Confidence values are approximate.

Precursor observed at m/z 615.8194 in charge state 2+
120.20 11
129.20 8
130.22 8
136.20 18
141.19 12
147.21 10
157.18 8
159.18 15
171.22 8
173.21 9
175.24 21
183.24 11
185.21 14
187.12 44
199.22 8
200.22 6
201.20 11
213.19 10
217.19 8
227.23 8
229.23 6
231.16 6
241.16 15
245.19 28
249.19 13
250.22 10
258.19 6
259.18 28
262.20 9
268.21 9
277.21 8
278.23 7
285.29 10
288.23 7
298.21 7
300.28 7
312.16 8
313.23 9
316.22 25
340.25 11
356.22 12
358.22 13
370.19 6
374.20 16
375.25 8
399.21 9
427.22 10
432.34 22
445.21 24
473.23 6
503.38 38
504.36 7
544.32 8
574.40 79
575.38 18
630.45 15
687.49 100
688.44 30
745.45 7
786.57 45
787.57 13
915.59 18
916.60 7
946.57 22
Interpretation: ADEEVIAAGISR 0.99
Modifications: none | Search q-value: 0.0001 | Protein: Uncharacterized protein LOC409665 isoform X1 (LOC409665, A0A7M7MUX1) | Position in protein: 1221-1232 | Observed mass: 1229.624 Da
Peak assignments:
687.49 → y7
574.40 → y6
786.57 → y8
187.12 → b2
503.38 → y5
688.44 → y7 M+1
245.19 → y2-NH3
316.22 → b3
445.21 → b4
432.34 → y4
175.24 → y1
915.59 → y9
575.38 → y6 M+1
159.18 → a2
787.57 → y8 M+1
427.22 → b4-H2O
262.20 → y2
544.32 → b5
157.18 → y1-H2O
916.60 → y9 M+1
288.23 → a3
504.36 → y5 M+1
298.21 → b3-H2O

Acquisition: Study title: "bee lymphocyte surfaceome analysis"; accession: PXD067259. The sample was taken from Apis mellifera. Sample details: material: hemocytes; extract: cell-surface tryptic shaving peptides. Protein cleavage by trypsin. Fragmentation by HCD; spectra measured on Orbitrap Exploris 240. Fragment m/z values are accurate only to about 0.5.